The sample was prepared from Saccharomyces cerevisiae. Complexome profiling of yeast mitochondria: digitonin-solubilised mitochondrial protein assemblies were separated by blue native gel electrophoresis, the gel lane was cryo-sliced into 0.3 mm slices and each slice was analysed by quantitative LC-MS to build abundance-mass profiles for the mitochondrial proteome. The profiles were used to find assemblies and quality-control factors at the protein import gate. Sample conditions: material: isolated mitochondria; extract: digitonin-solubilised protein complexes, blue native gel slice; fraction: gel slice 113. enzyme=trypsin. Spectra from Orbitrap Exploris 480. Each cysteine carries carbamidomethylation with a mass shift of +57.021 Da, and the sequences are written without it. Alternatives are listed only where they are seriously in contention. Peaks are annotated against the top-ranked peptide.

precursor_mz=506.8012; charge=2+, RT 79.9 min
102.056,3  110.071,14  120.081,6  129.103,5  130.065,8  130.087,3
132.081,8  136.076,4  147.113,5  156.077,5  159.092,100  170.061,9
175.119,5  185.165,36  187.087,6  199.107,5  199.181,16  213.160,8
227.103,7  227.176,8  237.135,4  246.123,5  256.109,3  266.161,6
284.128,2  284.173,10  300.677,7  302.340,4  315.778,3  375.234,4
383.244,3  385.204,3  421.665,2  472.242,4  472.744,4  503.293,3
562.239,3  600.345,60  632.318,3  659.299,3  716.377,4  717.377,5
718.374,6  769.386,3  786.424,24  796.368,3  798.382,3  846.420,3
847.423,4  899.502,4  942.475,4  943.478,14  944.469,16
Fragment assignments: y1 +R 175.119; y3 +SI 375.234; y4 +Q 503.293; y5 +P 600.345; y5++ 300.677; y6 +W 786.424; y7 +L 899.502; b2 +IL 227.176; y6-NH3++ 385.204; a2 199.181; imm. W 159.092
ID: ILWPQSIR [99%]
Formula: C48H77N13O11
Error: +1.3 ppm
Explained intensity: 47%
Bonds covered: 6 of 7
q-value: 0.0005
Protein's organism: Saccharomyces cerevisiae
Residues the ladder does not order: S6-I7